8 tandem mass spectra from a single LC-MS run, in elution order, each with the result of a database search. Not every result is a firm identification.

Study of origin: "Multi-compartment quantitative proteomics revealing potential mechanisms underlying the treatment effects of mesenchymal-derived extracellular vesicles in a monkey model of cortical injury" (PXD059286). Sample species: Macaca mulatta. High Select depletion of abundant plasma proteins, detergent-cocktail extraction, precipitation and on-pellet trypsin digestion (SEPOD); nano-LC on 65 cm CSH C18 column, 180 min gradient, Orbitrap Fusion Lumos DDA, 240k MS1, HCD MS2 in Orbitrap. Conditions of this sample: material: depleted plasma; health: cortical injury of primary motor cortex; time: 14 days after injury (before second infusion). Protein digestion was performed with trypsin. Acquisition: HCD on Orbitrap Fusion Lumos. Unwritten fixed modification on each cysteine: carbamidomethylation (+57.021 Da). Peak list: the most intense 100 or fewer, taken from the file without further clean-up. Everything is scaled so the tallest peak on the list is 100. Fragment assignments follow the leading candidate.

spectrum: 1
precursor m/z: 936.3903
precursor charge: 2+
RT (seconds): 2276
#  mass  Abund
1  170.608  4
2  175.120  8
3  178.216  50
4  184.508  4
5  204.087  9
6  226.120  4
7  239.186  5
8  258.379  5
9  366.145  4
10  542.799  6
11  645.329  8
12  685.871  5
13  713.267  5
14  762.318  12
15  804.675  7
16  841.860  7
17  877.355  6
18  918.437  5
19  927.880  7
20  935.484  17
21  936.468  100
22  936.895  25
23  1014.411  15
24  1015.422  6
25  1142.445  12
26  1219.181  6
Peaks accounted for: 175.120 -> y1, 762.318 -> y6, 877.355 -> y7, 1014.411 -> y8, 1142.445 -> y9, 841.860 -> y13-NH3^2+, 927.880 -> parent-NH3^2+, 1015.422 -> y8 iso1
ID: GDQWDKQHDMGHMMR (probable)
Chemical formula: C76H114N26O24S3
Precursor error: -0.1 ppm
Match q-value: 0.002
Protein's organism: Macaca mulatta

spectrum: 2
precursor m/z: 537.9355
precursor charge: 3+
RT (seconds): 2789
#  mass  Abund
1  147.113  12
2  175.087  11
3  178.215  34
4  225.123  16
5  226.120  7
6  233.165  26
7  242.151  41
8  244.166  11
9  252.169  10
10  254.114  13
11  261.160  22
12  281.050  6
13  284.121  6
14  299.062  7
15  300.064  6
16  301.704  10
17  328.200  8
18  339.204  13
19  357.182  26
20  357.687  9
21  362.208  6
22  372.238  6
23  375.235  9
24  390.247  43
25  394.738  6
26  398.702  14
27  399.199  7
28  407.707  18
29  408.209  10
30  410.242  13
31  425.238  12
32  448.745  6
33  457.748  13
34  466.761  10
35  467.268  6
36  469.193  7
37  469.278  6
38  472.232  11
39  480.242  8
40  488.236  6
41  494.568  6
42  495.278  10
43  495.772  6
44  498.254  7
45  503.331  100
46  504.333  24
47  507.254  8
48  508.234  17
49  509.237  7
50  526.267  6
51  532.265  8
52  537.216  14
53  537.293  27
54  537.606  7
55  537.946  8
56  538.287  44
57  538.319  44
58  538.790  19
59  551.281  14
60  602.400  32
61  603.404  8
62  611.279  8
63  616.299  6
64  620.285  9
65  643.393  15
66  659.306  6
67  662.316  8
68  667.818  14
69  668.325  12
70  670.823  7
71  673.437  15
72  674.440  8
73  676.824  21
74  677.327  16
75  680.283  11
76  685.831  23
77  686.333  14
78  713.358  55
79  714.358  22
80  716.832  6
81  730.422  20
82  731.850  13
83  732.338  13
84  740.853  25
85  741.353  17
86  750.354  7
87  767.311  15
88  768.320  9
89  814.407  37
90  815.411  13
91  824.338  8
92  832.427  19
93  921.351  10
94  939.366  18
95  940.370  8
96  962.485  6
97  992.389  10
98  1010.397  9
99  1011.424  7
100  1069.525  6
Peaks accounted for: 147.113 -> y1, 390.247 -> y3, 503.331 -> y4, 252.169 -> y4^2+, 602.400 -> y5, 301.704 -> y5^2+, 673.437 -> y6, 394.738 -> y7^2+, 466.761 -> y9^2+, 495.278 -> y10^2+, 685.831 -> y13^2+, 242.151 -> b2, 508.234 -> b4, 680.283 -> b6, 767.311 -> b7, 824.338 -> b8, 939.366 -> b9, 1010.397 -> b10, 372.238 -> y3-H2O, 620.285 -> y12-H2O^2+, 676.824 -> y13-H2O^2+, 740.853 -> y14-H2O^2+, 225.123 -> b2-NH3, 921.351 -> b9-H2O, 992.389 -> b10-H2O, 480.242 -> a4, 532.265 -> parent-NH3^3+, 504.333 -> y4 iso1, 509.237 -> b4 iso1, 603.404 -> y5 iso1, 674.440 -> y6 iso1, 677.327 -> y13-H2O^2+ iso1, 686.333 -> y13^2+ iso1, 741.353 -> y14-H2O^2+ iso1, 768.320 -> b7 iso1, 940.370 -> b9 iso1
ID: IQIEDGSGDAVLSRK and an aluminium ion in place of three protons (+23.958 Da), position not fixed by the fragments (probable)

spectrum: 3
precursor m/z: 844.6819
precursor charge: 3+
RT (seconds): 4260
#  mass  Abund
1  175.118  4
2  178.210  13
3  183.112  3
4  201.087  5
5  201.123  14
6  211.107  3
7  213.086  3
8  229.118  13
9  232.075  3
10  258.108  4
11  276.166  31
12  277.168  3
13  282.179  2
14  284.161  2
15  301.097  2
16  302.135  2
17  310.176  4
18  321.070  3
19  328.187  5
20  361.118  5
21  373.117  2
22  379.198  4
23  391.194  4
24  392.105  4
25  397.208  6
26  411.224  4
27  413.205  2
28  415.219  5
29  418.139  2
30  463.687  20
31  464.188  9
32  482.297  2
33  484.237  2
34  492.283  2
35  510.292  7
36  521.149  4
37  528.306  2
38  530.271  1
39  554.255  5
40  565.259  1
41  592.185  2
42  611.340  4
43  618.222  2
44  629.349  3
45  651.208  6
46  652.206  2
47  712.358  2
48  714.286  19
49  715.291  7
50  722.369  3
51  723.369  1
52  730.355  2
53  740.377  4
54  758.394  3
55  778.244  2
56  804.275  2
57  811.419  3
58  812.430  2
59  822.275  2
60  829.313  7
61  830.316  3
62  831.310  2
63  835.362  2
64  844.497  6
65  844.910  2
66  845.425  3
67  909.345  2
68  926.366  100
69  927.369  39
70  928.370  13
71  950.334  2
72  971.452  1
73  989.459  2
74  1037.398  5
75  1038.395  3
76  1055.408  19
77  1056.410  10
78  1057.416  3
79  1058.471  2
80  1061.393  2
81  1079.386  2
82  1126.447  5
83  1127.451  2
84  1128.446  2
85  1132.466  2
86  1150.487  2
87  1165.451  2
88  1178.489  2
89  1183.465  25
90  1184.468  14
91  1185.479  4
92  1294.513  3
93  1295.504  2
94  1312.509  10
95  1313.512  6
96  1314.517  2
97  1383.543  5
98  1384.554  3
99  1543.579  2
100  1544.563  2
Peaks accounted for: nothing assigned
ID: no confident match

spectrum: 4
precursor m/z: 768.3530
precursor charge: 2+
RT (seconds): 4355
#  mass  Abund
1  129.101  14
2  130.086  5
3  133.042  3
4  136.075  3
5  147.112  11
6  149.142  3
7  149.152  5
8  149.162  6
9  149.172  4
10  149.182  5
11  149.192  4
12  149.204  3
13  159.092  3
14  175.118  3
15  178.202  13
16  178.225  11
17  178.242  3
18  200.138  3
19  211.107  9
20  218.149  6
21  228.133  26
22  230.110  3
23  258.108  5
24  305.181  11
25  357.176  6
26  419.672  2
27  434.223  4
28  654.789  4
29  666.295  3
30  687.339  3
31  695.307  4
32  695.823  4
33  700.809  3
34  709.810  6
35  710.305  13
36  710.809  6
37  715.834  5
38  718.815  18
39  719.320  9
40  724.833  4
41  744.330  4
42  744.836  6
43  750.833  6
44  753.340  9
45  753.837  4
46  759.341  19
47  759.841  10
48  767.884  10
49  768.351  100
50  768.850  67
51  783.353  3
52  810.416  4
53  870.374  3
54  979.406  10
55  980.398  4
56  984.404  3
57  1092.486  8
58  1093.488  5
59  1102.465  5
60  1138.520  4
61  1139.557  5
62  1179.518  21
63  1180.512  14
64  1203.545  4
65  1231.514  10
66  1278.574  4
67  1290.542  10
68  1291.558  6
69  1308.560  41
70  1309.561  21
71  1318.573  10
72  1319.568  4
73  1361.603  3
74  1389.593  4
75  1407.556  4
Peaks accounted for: nothing assigned
ID: none found

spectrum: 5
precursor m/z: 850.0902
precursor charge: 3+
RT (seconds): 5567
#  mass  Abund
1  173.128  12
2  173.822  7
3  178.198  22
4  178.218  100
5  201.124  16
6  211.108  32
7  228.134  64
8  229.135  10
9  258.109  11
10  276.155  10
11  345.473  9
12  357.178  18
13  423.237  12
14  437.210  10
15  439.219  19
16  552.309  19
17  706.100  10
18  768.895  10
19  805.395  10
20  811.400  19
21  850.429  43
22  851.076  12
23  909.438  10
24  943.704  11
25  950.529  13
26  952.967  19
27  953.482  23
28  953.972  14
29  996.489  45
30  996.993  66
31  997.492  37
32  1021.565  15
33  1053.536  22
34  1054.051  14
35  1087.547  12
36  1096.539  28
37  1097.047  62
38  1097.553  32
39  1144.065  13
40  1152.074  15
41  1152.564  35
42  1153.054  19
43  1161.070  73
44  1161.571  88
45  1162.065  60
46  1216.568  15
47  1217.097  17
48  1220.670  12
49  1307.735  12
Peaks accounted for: 276.155 -> y2, 439.219 -> y3, 552.309 -> y4, 950.529 -> y8, 1021.565 -> y9, 1307.735 -> y12, 952.967 -> y16^2+, 996.489 -> y17^2+, 1096.539 -> y19^2+, 1161.070 -> y20^2+, 228.134 -> b2, 357.178 -> b3, 1087.547 -> y19-H2O^2+, 1152.074 -> y20-H2O^2+, 1152.564 -> y20-NH3^2+, 1216.568 -> y21-NH3^2+, 211.108 -> b2-NH3, 173.128 -> internal SL-CO, 201.124 -> internal SL, 258.109 -> internal QE, 229.135 -> b2 iso1, 996.993 -> y17^2+ iso1, 997.492 -> y17^2+ iso2, 1097.047 -> y19^2+ iso1, 1097.553 -> y19^2+ iso2, 1161.571 -> y20^2+ iso1, 1162.065 -> y20^2+ iso2
ID: VQESLSSYW[Dioxidation]ESAKAAAQKLYEK (unlikely)

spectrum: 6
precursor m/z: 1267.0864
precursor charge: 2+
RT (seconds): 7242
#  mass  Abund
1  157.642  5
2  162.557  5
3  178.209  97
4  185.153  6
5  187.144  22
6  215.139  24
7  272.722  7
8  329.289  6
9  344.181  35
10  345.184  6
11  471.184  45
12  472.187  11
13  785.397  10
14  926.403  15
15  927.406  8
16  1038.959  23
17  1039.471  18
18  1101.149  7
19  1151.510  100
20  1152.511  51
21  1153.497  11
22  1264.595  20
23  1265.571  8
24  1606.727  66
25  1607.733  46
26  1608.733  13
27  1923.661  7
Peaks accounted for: 785.397 -> y6, 1151.510 -> y10, 1264.595 -> y11, 1606.727 -> y14, 1038.959 -> y19^2+, 215.139 -> b2, 344.181 -> b3, 187.144 -> a2, 471.184 -> internal PGNSD, 345.184 -> b3 iso1, 472.187 -> internal PGNSD iso1, 1152.511 -> y10 iso1, 1607.733 -> y14 iso1, 1608.733 -> y14 iso2
ID: TLEIPGNSDPNMIPD[Dehydrated]GDFNSYVR (unlikely) or TLEIPGNSDPNMIPDGD[Dehydrated]FNSYVR (unlikely)

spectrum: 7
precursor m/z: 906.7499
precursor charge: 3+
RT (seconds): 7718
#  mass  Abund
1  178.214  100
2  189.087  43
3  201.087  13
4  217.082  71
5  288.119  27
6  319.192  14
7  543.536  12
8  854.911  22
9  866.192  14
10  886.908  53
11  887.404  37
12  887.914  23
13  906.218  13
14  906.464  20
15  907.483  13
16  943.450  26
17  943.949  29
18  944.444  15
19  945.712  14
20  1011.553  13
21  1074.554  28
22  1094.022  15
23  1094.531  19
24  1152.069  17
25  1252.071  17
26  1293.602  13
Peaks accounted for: 886.908 -> y15^2+, 943.450 -> y16^2+, 1094.022 -> y19^2+, 217.082 -> b2, 288.119 -> b3, 854.911 -> y15-CH4SO^2+, 189.087 -> a2, 201.087 -> internal EA, 887.404 -> y15^2+ iso1, 943.949 -> y16^2+ iso1, 944.444 -> y16^2+ iso2, 1094.531 -> y19^2+ iso1
ID: SEAEDTSLLGFMQDYM[Oxidation]QHATKTAK (possible) or SEAEDTSLLGFM[Oxidation]QDYMQHATKTAK (unlikely)

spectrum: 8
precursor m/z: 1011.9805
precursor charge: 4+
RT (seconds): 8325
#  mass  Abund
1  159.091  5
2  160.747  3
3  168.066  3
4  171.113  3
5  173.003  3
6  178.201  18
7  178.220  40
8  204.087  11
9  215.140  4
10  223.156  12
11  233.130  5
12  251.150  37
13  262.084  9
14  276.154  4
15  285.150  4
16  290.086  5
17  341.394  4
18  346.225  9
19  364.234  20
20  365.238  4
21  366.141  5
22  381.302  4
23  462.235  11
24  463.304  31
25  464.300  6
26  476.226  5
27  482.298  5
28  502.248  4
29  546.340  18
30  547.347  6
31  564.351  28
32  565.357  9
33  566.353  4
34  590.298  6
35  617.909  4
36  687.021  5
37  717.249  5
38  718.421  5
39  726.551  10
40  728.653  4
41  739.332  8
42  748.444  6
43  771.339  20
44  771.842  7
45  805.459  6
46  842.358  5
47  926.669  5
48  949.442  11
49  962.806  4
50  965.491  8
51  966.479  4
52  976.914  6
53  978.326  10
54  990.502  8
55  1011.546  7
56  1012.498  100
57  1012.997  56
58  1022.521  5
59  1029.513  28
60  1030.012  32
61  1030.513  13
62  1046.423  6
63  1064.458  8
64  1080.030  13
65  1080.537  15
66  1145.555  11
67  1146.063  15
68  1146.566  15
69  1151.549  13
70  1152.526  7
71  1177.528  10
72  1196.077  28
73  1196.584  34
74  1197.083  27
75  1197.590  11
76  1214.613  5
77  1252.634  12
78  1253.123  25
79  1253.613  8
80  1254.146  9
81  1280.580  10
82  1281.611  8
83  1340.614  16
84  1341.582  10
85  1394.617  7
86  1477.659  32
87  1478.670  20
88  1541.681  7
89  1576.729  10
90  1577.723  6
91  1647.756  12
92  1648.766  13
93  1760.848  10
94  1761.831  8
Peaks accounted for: 276.154 -> y2, 462.235 -> y3, 590.298 -> y4, 949.442 -> y7, 1064.458 -> y8, 1177.528 -> y9, 1340.614 -> y10, 1477.659 -> y11, 739.332 -> y11^2+, 1576.729 -> y12, 1647.756 -> y13, 1760.848 -> y14, 1029.513 -> y17^2+, 1080.030 -> y18^2+, 1145.555 -> y19^2+, 1196.077 -> y20^2+, 1252.634 -> y21^2+, 251.150 -> b2, 364.234 -> b3, 463.304 -> b4, 564.351 -> b5, 748.444 -> b7, 805.459 -> b8, 965.491 -> b9, 1022.521 -> b10, 1151.549 -> b11, 1394.617 -> b13, 1541.681 -> b14, 771.339 -> b14^2+, 1152.526 -> b31^3+, 1046.423 -> y8-H2O, 346.225 -> b3-H2O, 546.340 -> b5-H2O, 223.156 -> a2, 171.113 -> internal AV, 215.140 -> internal IT, 482.298 -> internal PTVIA, 159.091 -> imm. W, 365.238 -> b3 iso1, 547.347 -> b5-H2O iso1, 565.357 -> b5 iso1, 771.842 -> b14^2+ iso1, 1030.012 -> y17^2+ iso1, 1030.513 -> y17^2+ iso2, 1080.537 -> y18^2+ iso1, 1146.063 -> y19^2+ iso1, 1146.566 -> y19^2+ iso2, 1196.584 -> y20^2+ iso1, 1197.083 -> y20^2+ iso2, 1197.590 -> y20^2+ iso3, 1478.670 -> y11 iso1, 1577.723 -> y12 iso1, 1648.766 -> y13 iso1
ID: HLIVTPSGCGEQN[Deamidated]M[Oxidation]ITMTPTVIAVHYLDETEQWEK (possible) or HLIVTPSGCGEQ[Deamidated]NM[Oxidation]ITMTPTVIAVHYLDETEQWEK (possible)